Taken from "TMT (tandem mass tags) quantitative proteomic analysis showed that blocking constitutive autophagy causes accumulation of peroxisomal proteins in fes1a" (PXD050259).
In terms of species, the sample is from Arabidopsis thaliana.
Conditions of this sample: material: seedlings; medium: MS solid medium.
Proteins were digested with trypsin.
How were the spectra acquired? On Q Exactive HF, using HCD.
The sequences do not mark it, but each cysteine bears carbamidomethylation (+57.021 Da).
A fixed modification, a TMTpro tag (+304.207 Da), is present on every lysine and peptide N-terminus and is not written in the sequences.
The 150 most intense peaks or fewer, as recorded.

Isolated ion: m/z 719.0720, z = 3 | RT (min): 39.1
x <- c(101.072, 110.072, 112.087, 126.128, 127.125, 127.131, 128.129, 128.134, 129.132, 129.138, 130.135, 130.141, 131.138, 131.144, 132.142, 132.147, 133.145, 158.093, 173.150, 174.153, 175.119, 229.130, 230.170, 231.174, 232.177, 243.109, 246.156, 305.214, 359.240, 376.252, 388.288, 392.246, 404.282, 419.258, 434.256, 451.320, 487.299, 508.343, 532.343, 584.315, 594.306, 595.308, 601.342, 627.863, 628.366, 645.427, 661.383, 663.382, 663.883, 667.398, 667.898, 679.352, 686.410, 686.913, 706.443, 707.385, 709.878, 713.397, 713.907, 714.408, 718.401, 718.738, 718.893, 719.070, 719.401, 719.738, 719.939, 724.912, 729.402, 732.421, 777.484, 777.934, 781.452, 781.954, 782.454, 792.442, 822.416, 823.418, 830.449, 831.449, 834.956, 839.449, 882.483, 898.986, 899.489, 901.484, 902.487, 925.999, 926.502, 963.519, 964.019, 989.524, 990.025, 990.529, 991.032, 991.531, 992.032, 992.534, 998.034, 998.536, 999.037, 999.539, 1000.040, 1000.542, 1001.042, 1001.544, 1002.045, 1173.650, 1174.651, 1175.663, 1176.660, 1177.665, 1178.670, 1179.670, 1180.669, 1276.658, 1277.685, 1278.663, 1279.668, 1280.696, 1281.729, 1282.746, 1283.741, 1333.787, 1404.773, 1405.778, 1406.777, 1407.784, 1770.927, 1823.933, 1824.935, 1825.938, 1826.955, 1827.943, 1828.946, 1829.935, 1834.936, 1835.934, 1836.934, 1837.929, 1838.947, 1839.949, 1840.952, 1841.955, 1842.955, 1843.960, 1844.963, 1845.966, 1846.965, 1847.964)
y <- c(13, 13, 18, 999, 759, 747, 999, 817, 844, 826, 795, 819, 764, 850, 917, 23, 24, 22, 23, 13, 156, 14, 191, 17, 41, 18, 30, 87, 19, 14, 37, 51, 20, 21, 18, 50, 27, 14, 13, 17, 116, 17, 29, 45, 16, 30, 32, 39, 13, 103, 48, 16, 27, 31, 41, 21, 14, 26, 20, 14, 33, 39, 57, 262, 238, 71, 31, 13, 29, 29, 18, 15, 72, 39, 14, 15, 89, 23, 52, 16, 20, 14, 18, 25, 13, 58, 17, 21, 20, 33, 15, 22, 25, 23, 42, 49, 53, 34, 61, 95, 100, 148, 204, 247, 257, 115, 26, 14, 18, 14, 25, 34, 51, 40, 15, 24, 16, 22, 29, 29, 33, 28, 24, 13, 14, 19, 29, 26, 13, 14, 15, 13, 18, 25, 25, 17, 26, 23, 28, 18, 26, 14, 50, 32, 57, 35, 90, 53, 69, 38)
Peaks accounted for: y1 +R 175.119 | y2 +A 246.156 | y3 +L 359.240 | y4 +Q 487.299 | y5 +N 601.342 | y6 +Q 729.402 | y7 +T 830.449 | y8 +A 901.484 | y9 +K 1333.787 | y9++ 667.398 | y10++ +D 724.912 | y11++ +L 781.452 | y13++ +SD 882.483 | b1 +S 392.246 | b3 +SD 594.306 | b4 +L 707.385 | b5 +D 822.416 | b6++ +K 627.863 | b7++ +A 663.382 | b9++ +TQ 777.934 | b10++ +N 834.956 | b11++ +Q 898.986 | y1-NH3 158.093 | y2-NH3 229.130 | y5-NH3 584.315 | prec-NH3+++ 713.397 | prec+++ 719.070 | imm Q 101.072 | imm R-NH3 112.087 | tag ion 305.214 | tag reporter 126.128 | tag reporter 127.125 | tag reporter 127.131 | tag reporter 128.129 | tag reporter 128.134 | tag reporter 129.132 | tag reporter 129.138 | tag reporter 130.135 | tag reporter 130.141 | tag reporter 131.138 | tag reporter 131.144 | tag reporter 132.142 | tag reporter 132.147 | tag reporter 133.145 | b3 M+1 595.308 | b6++ M+1 628.366 | b7++ M+1 663.883 | y9++ M+1 667.898 | prec+++ M+1 719.401 | prec+++ M+2 719.738 | y11++ M+1 781.954 | y11++ M+2 782.454 | b5 M+1 823.418 | y7 M+1 831.449 | b11++ M+1 899.489 | y8 M+1 902.487
Possible identities:
1) SSDLDKATQNQLAR (very high, 99%)
Modified residues: only the fixed ones; Calculated mass: 2154.1890 Da; Precursor mass error: +2.4 ppm; Organism: Arabidopsis thaliana; Termini: one end was not made by the enzyme; Order not fixed by the main ion series: S2-D3